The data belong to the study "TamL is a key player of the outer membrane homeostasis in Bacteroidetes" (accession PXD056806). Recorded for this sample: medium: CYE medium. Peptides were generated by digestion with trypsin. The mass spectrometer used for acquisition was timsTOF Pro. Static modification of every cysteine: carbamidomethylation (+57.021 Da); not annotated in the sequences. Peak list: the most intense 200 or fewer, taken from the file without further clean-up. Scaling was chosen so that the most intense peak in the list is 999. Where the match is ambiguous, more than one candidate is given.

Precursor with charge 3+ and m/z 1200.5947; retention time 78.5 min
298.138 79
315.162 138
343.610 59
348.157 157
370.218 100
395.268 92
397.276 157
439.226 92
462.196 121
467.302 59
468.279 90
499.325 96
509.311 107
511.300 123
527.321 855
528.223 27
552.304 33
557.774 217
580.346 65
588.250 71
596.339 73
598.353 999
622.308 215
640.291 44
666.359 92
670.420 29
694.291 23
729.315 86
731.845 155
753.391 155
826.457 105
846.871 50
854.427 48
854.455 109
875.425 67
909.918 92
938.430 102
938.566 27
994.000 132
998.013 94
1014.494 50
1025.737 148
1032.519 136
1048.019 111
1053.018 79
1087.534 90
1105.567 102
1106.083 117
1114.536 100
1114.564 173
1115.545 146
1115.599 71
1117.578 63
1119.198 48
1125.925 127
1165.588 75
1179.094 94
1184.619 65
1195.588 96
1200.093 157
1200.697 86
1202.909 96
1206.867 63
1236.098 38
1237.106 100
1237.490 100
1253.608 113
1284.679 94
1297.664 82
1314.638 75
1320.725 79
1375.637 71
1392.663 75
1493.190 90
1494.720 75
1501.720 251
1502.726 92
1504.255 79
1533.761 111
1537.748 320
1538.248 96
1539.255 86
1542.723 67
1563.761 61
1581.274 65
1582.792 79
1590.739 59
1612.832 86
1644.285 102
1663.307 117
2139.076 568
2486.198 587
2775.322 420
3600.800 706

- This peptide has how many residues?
  Number of residues: 33.

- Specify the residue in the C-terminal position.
  R, arginine.

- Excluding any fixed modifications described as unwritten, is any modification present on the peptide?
  None to report.

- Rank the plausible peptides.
  NSLLVAPMPTASTSQILGNNEAFEPYTSNIYTR
P(correct): 0.99

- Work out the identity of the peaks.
  y3 +YTR 439.226 | y4 +I 552.304 | y5 +N 666.359 | y6 +S 753.391 | y7 +T 854.427 | y9 +PY 1114.564 | y9^2 557.774 | y10^2 +E 622.308 | y13 +EAF 1590.739 | y15^2 +NN 909.918 | y16^2 +G 938.430 | y19^2 +QIL 1115.545 | y27^2 1501.720 | b3 +NSL 315.162 | b5 +LV 527.321 | b6 +A 598.353 | b8 +PM 826.457 | b21 2139.076 | b24 +AFE 2486.198 | y27-17^2 1493.190 | b3-17 298.138 | b5-18 509.311 | b6-18 580.346 | b12-17 1165.588 | a5 499.325 | int(EAF) 348.157 | int(NEAF) 462.196

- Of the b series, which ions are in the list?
  b3, b5, b6, b8, b21 and b24.

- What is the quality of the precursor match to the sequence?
  The m/z should be 1200.5944 in theory, so the error is +0.3 ppm.

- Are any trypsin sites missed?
  None were missed.